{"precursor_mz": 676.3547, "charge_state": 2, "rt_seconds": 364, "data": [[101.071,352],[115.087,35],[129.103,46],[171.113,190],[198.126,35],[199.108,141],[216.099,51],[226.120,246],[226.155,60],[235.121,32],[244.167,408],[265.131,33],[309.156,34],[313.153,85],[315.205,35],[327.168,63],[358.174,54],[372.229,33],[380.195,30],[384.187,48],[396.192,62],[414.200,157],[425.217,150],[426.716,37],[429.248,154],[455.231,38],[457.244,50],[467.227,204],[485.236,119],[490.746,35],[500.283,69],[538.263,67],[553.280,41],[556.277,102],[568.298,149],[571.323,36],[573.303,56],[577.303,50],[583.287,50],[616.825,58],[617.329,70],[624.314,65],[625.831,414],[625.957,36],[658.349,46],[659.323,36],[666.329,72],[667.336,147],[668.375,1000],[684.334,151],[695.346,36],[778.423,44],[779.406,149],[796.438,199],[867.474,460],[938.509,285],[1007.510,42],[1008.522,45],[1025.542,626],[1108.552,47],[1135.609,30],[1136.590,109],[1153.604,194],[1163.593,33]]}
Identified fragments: 244.167 (y2+ +PK) | 315.205 (y3+ +A) | 372.229 (y4+ +G) | 429.248 (y5+ +G) | 500.283 (y6+ +A) | 571.323 (y7+ +A) | 668.375 (y8+ +P) | 796.438 (y9+ +Q) | 867.474 (y10+ +A) | 938.509 (y11+ +A) | 1025.542 (y12+ +S) | 1153.604 (y13+ +Q) | 577.303 (y13++) | 625.831 (y14++ +P) | 199.108 (b2+ +TP) | 327.168 (b3+ +Q) | 414.200 (b4+ +S) | 485.236 (b5+ +A) | 556.277 (b6+ +A) | 684.334 (b7+ +Q) | 1108.552 (b13+) | 129.103 (y1-H2O+) | 226.155 (y2-H2O+) | 779.406 (y9-NH3+) | 1008.522 (y12-NH3+) | 568.298 (y13-H2O++) | 616.825 (y14-H2O++) | 309.156 (b3-H2O+) | 396.192 (b4-H2O+) | 467.227 (b5-H2O+) | 538.263 (b6-H2O+) | 666.329 (b7-H2O+) | 171.113 (a2+) | 457.244 (a5+) | 198.126 (PQ-CO internal) | 216.099 (QS internal) | 226.120 (PQ internal) | 313.153 (PQS internal) | 358.174 (QSAA internal) | 384.187 (PQSA internal) | 425.217 (PAAGGA internal) | 583.287 (PQSAAQ internal) | 101.071 (imm(Q)) | 617.329 (y14-H2O++ isotope)
Likeliest peptide: TPQSAAQPAAGGAPK
Assignment confidence: very high, 99%
Mods: none | Molecular formula: C57H94N18O20 | Theoretical neutral mass: 1350.6892 Da | Precursor error: +4.2 ppm | Matched intensity: 88% | Protein: DUF4349 domain-containing protein (DEACI_2472, A0A8S0VXD3) | Protein positions: 159-173 | Measured neutral mass: 1350.695 Da | Residues whose order the peaks leave open: P14-K15

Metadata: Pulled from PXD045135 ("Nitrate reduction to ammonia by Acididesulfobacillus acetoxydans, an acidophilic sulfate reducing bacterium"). Sample from Acididesulfobacillus acetoxydans. Sample details: strain: DSM 29876; material: cells; medium: anoxic basal medium with glycerol and yeast extract; time: mid-exponential phase; treatment: nitrate as electron acceptor (20 mM nitrate). Digestion was done with trypsin. Instrument: Orbitrap Exploris 480, HCD.